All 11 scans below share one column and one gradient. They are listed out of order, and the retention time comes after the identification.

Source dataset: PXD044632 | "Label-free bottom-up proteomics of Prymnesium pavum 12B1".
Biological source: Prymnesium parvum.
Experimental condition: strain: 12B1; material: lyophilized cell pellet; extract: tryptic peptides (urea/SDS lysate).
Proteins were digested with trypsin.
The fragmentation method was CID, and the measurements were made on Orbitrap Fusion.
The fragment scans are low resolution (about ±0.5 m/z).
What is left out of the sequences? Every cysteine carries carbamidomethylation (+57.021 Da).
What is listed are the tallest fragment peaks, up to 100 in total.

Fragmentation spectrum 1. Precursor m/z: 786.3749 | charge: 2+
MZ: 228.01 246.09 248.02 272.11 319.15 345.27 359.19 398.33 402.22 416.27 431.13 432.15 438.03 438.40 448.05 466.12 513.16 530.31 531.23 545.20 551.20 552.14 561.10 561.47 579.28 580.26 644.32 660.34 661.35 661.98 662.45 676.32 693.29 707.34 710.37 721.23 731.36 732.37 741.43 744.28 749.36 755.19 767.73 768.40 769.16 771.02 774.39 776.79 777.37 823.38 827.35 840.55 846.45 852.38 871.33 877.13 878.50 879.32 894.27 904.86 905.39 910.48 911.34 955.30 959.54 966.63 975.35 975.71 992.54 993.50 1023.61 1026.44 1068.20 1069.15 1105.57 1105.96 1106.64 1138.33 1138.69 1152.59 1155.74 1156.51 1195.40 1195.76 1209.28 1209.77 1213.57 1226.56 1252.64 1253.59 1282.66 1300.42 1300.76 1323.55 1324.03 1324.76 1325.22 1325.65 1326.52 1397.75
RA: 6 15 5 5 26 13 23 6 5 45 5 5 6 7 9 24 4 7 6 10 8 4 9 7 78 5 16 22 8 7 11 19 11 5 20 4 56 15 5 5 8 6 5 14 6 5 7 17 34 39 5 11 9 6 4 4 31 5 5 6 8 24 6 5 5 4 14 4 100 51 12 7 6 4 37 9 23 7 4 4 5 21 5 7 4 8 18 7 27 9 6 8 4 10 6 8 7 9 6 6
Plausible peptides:
- GGTFGELSLMYGSPR | 99%
Fragment assignments: 272.11 = y2, 359.19 = y3, 416.27 = y4, 579.28 = y5, 710.37 = y6, 823.38 = y7, 910.48 = y8, 1023.61 = y9, 1152.59 = y10, 1209.77 = y11, 662.45 = b7, 749.36 = b8, 1156.51 = b11, 1213.57 = b12, 1397.75 = b14, 398.33 = y4-H2O, 693.29 = y6-NH3, 345.27 = b4-H2O, 402.22 = b5-H2O, 644.32 = b7-H2O, 731.36 = b8-H2O, 1282.66 = b13-H2O, 777.37 = precursor-H2O++, 580.26 = y5 13C, 732.37 = b8-H2O 13C, 911.34 = y8 13C
Eluted at 96.9 min

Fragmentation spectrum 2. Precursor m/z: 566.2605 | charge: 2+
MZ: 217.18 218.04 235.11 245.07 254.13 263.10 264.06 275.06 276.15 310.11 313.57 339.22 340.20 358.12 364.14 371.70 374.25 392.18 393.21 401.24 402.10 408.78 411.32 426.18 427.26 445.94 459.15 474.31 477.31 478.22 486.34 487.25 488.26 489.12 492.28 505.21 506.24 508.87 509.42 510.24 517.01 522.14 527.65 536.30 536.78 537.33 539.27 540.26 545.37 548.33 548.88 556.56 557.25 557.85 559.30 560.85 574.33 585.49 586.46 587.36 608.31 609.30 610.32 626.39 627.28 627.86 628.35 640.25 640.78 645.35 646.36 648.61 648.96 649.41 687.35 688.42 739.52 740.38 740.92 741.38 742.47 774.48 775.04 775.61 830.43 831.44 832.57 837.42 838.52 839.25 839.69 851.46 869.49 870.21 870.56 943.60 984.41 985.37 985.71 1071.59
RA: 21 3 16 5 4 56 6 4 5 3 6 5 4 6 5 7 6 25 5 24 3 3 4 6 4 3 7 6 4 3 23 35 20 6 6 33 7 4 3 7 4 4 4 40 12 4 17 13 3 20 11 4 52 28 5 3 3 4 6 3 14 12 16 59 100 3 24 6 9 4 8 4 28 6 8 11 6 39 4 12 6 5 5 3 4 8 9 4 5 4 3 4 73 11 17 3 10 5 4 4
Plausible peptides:
- FDELSETYK | 99%
Fragment assignments: 310.11 = y2, 411.32 = y3, 540.26 = y4, 627.28 = y5, 740.38 = y6, 869.49 = y7, 984.41 = y8, 263.10 = b2, 392.18 = b3, 505.21 = b4, 610.32 = y5-NH3, 851.46 = y7-H2O, 245.07 = b2-H2O, 487.25 = b4-H2O, 574.33 = b5-H2O, 235.11 = a2, 364.14 = a3, 557.25 = precursor-H2O++, 506.24 = b4 13C
Eluted at 56.8 min

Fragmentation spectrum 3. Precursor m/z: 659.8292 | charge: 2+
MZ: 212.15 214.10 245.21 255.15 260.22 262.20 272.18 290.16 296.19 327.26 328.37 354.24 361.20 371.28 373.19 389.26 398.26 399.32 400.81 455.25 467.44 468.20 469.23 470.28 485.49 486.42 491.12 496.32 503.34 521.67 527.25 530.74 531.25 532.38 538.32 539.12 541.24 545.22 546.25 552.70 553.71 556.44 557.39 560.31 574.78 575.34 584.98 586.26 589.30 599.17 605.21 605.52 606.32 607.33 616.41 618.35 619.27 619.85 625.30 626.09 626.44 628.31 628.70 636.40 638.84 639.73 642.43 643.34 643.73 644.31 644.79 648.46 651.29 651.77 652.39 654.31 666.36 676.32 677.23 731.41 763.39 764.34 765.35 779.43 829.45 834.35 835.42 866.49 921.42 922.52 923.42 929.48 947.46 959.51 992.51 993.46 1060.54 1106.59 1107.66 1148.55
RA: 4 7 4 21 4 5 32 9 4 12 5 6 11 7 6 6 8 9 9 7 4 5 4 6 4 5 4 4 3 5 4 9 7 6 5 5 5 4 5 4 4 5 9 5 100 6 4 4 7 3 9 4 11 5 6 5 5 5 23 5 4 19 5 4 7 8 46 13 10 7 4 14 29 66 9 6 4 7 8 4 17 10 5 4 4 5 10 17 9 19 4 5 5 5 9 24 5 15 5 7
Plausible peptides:
- NVLASASADESVR | 99%
Fragment assignments: 361.20 = y3, 605.21 = y5, 676.32 = y6, 763.39 = y7, 834.35 = y8, 921.42 = y9, 992.51 = y10, 214.10 = b2, 327.26 = b3, 398.26 = b4, 556.44 = b6, 829.45 = b9, 468.20 = b5-NH3, 538.32 = b6-H2O, 625.30 = b7-H2O, 651.77 = precursor-NH3++, 764.34 = y7 13C
Eluted at 50.2 min

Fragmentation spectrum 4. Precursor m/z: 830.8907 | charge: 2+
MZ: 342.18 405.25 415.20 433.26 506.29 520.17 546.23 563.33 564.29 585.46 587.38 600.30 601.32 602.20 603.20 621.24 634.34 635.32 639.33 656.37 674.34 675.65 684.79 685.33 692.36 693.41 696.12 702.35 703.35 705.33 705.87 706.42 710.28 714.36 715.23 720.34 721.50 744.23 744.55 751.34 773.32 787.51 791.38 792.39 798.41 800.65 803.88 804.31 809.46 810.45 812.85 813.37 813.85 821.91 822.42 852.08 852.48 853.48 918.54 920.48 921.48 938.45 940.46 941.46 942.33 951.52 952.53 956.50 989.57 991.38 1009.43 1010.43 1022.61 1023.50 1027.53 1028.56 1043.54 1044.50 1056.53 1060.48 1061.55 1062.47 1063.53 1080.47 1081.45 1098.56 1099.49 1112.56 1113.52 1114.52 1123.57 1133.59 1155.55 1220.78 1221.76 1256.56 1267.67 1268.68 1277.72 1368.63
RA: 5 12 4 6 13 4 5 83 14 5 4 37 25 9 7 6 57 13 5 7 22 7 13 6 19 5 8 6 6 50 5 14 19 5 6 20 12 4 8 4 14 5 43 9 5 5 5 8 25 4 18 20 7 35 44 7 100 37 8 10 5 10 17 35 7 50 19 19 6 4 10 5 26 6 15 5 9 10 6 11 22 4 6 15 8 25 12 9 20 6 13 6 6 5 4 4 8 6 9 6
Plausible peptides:
- EYTGSTAVFAAGTTER | 99%
Fragment assignments: 405.25 = y3, 506.29 = y4, 563.33 = y5, 634.34 = y6, 705.33 = y7, 852.48 = y8, 951.52 = y9, 1022.61 = y10, 1123.57 = y11, 1267.67 = y13, 1368.63 = y14, 639.33 = b6, 710.28 = b7, 809.46 = b8, 956.50 = b9, 1027.53 = b10, 1098.56 = b11, 1155.55 = b12, 1256.56 = b13, 546.23 = y5-NH3, 433.26 = b4-H2O, 520.17 = b5-H2O, 621.24 = b6-H2O, 692.36 = b7-H2O, 791.38 = b8-H2O, 938.45 = b9-H2O, 1009.43 = b10-H2O, 1080.47 = b11-H2O, 821.91 = precursor-H2O++, 564.29 = y5 13C, 635.32 = y6 13C, 693.41 = b7-H2O 13C, 792.39 = b8-H2O 13C, 810.45 = b8 13C, 853.48 = y8 13C, 952.53 = y9 13C, 1010.43 = b10-H2O 13C, 1023.50 = y10 13C, 1028.56 = b10 13C, 1081.45 = b11-H2O 13C, 1099.49 = b11 13C, 1268.68 = y13 13C
Eluted at 64.3 min

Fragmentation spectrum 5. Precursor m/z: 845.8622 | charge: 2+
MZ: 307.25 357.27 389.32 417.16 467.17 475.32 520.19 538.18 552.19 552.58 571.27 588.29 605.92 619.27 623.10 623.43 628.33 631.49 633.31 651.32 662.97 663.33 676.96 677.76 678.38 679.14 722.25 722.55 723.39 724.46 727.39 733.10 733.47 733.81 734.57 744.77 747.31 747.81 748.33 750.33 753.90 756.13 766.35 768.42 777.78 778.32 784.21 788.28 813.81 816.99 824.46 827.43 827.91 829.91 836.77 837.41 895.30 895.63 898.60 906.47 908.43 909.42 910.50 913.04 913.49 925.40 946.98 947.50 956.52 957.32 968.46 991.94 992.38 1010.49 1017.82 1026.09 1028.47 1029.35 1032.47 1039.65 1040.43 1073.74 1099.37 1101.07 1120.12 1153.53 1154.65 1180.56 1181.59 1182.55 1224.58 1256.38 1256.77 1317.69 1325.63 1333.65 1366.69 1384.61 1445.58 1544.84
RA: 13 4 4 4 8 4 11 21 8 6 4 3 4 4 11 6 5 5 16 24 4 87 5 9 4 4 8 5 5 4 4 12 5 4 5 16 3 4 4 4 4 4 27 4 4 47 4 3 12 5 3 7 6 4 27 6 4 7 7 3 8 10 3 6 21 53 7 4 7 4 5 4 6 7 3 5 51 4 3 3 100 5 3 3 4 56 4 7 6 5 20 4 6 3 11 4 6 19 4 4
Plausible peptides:
- AMYTALDFDPMQCK | 99%
Fragment assignments: 307.25 = y2, 663.33 = y5, 778.32 = y6, 925.40 = y7, 1040.43 = y8, 1153.53 = y9, 1224.58 = y10, 1325.63 = y11, 744.77 = y12++, 467.17 = b4, 538.18 = b5, 651.32 = b6, 766.35 = b7, 913.49 = b8, 1028.47 = b9, 1384.61 = b12, 908.43 = y7-NH3, 520.19 = b5-H2O, 633.31 = b6-H2O, 748.33 = b7-H2O, 1010.49 = b9-H2O, 1366.69 = b12-H2O, 623.43 = a6, 836.77 = precursor-H2O++, 1029.35 = b9 13C, 1154.65 = y9 13C
Eluted at 100.2 min

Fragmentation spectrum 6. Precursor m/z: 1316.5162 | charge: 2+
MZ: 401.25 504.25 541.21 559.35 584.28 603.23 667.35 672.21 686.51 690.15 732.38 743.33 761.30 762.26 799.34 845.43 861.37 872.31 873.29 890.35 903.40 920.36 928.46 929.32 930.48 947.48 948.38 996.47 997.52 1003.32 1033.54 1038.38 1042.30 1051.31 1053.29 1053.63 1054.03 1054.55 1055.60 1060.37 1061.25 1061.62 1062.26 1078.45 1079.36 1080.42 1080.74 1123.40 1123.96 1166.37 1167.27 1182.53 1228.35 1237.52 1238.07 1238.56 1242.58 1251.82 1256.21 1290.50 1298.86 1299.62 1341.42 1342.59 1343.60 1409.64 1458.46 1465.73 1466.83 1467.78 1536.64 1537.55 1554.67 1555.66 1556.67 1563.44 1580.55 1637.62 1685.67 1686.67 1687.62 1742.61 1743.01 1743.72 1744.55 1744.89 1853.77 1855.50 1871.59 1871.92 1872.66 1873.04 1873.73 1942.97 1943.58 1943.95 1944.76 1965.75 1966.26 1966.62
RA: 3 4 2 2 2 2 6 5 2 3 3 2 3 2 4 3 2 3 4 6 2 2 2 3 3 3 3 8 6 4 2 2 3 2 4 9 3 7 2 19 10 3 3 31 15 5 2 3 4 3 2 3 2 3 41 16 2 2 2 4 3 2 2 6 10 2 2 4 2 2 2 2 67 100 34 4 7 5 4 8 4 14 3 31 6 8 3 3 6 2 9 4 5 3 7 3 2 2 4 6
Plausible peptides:
- ASPMGDMAEGMPDCEGPTMYDLEK | 99%
Fragment assignments: 504.25 = y4, 667.35 = y5, 996.47 = y8, 1053.63 = y9, 1182.53 = y10, 1342.59 = y11, 1554.67 = y13, 1685.67 = y14, 1742.61 = y15, 1237.52 = y22++, 690.15 = b7, 761.30 = b8, 890.35 = b9, 947.48 = b10, 1078.45 = b11, 1290.50 = b13, 1965.75 = b19, 1536.64 = y13-H2O, 1853.77 = y16-H2O, 541.21 = b6-H2O, 672.21 = b7-H2O, 743.33 = b8-H2O, 872.31 = b9-H2O, 929.32 = b10-H2O, 1060.37 = b11-H2O, 997.52 = y8 13C, 1061.25 = b11-H2O 13C, 1079.36 = b11 13C
Eluted at 98.4 min

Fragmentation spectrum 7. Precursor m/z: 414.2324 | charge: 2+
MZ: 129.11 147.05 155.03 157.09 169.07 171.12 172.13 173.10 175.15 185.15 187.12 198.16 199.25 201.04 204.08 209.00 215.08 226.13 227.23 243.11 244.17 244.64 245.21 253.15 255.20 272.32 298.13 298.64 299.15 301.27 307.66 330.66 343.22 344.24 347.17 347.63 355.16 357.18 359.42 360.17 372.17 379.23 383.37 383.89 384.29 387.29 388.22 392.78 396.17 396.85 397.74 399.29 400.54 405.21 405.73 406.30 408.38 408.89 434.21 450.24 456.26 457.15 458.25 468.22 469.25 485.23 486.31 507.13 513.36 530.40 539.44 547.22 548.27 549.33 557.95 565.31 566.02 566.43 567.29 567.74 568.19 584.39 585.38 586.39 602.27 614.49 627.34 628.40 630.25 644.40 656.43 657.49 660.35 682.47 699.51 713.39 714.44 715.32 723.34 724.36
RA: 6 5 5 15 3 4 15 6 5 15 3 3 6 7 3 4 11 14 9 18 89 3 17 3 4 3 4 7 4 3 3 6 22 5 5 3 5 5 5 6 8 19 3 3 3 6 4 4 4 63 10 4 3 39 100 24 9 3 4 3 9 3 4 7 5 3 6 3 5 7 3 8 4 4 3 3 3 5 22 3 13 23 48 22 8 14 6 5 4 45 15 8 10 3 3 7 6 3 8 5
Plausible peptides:
- NGAELVPK | 99%
Fragment assignments: 147.05 = y1, 244.17 = y2, 343.22 = y3, 456.26 = y4, 585.38 = y5, 656.43 = y6, 713.39 = y7, 172.13 = b2, 243.11 = b3, 372.17 = b4, 485.23 = b5, 584.39 = b6, 129.11 = y1-H2O, 155.03 = b2-NH3, 355.16 = b4-NH3, 468.22 = b5-NH3, 567.29 = b6-NH3, 215.08 = a3, 226.13 = b3-NH3 or y2-H2O, 405.21 = precursor-H2O++, 457.15 = y4 13C, 586.39 = y5 13C, 657.49 = y6 13C
Eluted at 28.2 min

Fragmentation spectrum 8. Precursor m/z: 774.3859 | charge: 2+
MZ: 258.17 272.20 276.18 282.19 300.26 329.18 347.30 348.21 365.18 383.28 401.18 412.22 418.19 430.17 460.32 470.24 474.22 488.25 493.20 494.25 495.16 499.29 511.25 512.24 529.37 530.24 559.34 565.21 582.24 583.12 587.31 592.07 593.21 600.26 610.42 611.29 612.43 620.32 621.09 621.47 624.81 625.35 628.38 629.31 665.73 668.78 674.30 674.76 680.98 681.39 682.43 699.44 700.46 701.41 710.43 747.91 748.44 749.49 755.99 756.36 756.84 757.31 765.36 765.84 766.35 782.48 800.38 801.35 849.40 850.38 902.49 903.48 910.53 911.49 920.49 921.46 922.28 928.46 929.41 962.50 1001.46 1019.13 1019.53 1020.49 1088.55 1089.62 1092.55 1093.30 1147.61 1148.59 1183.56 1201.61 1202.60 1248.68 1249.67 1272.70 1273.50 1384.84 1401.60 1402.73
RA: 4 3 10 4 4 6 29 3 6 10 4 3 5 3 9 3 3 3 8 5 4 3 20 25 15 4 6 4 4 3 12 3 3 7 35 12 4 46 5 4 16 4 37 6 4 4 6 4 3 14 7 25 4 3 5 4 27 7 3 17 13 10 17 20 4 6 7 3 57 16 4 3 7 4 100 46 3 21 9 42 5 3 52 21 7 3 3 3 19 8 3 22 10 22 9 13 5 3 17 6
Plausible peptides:
- EAVTQVATQCIAEK | 99%
Fragment assignments: 276.18 = y2, 347.30 = y3, 460.32 = y4, 620.32 = y5, 748.44 = y6, 849.40 = y7, 920.49 = y8, 1019.53 = y9, 1147.61 = y10, 1248.68 = y11, 624.81 = y11++, 300.26 = b3, 401.18 = b4, 529.37 = b5, 628.38 = b6, 699.44 = b7, 800.38 = b8, 928.46 = b9, 1088.55 = b10, 1201.61 = b11, 1272.70 = b12, 258.17 = y2-H2O, 329.18 = y3-H2O, 902.49 = y8-H2O, 1001.46 = y9-H2O, 282.19 = b3-H2O, 383.28 = b4-H2O, 511.25 = b5-H2O, 512.24 = b5-NH3, 610.42 = b6-H2O, 681.39 = b7-H2O, 782.48 = b8-H2O, 910.53 = b9-H2O, 1183.56 = b11-H2O, 272.20 = a3, 765.36 = precursor-H2O++, 530.24 = b5 13C, 629.31 = b6 13C, 700.46 = b7 13C, 749.49 = y6 13C, 801.35 = b8 13C, 850.38 = y7 13C, 921.46 = y8 13C, 929.41 = b9 13C, 1020.49 = y9 13C, 1089.62 = b10 13C, 1148.59 = y10 13C, 1202.60 = b11 13C, 1249.67 = y11 13C, 1273.50 = b12 13C
Eluted at 60.0 min

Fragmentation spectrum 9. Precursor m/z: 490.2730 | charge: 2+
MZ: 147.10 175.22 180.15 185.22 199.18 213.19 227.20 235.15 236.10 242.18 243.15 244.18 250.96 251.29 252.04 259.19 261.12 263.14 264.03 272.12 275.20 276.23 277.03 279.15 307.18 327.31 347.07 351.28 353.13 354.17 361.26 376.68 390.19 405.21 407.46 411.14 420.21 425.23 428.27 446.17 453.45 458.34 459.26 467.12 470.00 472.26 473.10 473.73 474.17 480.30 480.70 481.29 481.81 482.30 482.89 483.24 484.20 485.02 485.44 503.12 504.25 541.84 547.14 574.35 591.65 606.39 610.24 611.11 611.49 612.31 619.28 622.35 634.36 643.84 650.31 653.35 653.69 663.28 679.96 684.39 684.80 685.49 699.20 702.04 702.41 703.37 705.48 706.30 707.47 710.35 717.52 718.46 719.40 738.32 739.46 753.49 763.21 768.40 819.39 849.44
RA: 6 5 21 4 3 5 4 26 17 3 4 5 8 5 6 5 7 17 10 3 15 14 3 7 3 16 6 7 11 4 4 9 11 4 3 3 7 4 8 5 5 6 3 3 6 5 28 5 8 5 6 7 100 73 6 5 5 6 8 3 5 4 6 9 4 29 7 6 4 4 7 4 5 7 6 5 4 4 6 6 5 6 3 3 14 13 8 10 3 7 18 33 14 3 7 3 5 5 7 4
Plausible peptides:
- YVVDIDKK | 90%
Fragment assignments: 147.10 = y1, 275.20 = y2, 390.19 = y3, 717.52 = y6, 263.14 = b2, 705.48 = b6, 235.15 = a2
Eluted at 34.5 min

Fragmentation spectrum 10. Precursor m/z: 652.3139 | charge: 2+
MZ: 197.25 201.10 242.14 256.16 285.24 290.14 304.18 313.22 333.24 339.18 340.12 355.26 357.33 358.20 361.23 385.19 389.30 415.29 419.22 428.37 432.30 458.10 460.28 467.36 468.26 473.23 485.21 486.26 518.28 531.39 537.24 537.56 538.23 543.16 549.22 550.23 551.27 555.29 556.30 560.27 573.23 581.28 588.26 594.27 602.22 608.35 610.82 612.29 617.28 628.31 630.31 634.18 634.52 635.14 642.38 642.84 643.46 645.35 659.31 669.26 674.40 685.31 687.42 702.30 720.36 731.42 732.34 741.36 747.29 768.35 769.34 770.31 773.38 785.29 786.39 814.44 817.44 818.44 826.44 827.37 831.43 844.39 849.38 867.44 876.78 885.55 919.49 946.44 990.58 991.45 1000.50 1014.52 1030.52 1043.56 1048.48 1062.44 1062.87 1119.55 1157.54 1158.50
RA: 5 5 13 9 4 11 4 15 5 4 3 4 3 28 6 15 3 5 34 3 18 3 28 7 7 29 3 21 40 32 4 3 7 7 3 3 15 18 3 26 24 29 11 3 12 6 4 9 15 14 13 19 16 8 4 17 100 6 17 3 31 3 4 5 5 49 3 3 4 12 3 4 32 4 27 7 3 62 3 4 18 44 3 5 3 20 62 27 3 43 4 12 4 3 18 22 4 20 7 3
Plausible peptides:
- AAVAFANGEDPNK | 99%
Fragment assignments: 358.20 = y3, 473.23 = y4, 602.22 = y5, 659.31 = y6, 773.38 = y7, 844.39 = y8, 991.45 = y9, 1062.44 = y10, 581.28 = y11++, 242.14 = b3, 313.22 = b4, 460.28 = b5, 531.39 = b6, 645.35 = b7, 702.30 = b8, 831.43 = b9, 946.44 = b10, 1043.56 = b11, 1157.54 = b12, 642.38 = y6-NH3, 826.44 = y8-H2O, 827.37 = y8-NH3, 628.31 = b7-NH3, 685.31 = b8-NH3, 814.44 = b9-NH3, 285.24 = a4, 432.30 = a5, 617.28 = y12++ or a7, 643.46 = precursor-H2O++, 1158.50 = b12 13C
Eluted at 40.7 min

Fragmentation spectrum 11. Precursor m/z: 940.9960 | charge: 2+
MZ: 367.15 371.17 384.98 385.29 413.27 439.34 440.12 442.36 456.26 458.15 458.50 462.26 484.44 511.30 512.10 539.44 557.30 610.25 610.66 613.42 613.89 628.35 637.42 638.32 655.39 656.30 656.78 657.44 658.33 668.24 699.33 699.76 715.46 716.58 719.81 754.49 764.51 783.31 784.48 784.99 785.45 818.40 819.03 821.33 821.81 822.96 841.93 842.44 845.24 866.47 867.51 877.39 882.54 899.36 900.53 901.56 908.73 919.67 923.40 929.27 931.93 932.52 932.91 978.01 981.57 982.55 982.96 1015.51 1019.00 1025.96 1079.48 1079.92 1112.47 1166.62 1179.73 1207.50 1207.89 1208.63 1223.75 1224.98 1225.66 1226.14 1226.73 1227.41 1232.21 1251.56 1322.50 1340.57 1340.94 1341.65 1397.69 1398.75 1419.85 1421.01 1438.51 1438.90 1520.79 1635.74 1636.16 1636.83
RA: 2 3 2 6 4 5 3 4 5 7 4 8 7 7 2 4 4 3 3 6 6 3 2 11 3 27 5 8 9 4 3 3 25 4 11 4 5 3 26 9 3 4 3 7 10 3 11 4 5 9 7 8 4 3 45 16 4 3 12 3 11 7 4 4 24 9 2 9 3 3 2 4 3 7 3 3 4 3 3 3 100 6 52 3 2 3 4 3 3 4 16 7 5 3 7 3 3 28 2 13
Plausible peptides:
- VVDGLGDPIDGKGPVTDVK | 99%
Fragment assignments: 462.26 = y4, 658.33 = y6, 715.46 = y7, 900.53 = y9, 1015.51 = y10, 1225.66 = y12, 1397.69 = y14, 699.33 = y14++, 784.48 = y16++, 841.93 = y17++, 371.17 = b4, 656.30 = b7, 866.47 = b9, 981.57 = b10, 1166.62 = b12, 1223.75 = b13, 1419.85 = b15, 1520.79 = b16, 1635.74 = b17, 638.32 = b7-H2O, 456.26 = a5, 628.35 = a7, 931.93 = precursor-H2O++, 716.58 = y7 13C, 901.56 = y9 13C, 982.55 = b10 13C, 1398.75 = y14 13C, 1421.01 = b15 13C
Eluted at 71.4 min